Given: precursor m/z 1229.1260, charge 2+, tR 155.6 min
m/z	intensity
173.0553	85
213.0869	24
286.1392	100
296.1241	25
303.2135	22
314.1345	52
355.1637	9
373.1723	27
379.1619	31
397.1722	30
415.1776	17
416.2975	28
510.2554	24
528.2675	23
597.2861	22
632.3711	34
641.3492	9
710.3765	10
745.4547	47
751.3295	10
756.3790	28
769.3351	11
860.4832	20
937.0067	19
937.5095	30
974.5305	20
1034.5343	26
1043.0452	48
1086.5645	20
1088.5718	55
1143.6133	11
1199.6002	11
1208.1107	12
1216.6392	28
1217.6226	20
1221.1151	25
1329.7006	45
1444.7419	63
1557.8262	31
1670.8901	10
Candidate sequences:
1) (carb)-EISPDTTLLDLQNNDISELRK [highly likely, 90%]
Monoisotopic mass: 2456.2395 Da
Precursor error: -0.8 ppm
Matched intensity: 79%
Backbone bonds with an ion: 16 of 20
Organism: Homo sapiens
Precursor neutral mass: 2456.237 Da
Order taken from the database: P4-D5, S17-E18, R20-K21
Explained peaks: 173.06 = b1+, 213.09 = PD internal, 286.14 = b2+, 296.12 = PDT-H2O internal, 303.21 = y2+, 314.13 = PDT internal, 355.16 = b3-H2O+, 373.17 = b3+, 416.30 = y3+, 528.27 = PDTTL internal, 632.37 = y5+, 641.35 = PDTTLL internal, 745.45 = y6+, 769.34 = b7-H2O+, 860.48 = y7+, 937.01 = y16++, 937.51 = y16++ 13C, 974.53 = y8+, 1034.53 = y18-NH3++, 1043.05 = y18++, 1086.56 = y19++, 1088.57 = y9+, 1199.60 = y10-NH3+, 1216.64 = y10+, 1329.70 = y11+, 1444.74 = y12+, 1557.83 = y13+, 1670.89 = y14+

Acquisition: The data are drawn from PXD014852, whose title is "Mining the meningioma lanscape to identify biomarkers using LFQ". The origin of the sample is Homo sapiens. Conditions of this sample: material: brain tumor tissue; clinical group: meningioma. Cleavage enzyme: trypsin. Instrument and fragmentation method: Q Exactive, HCD.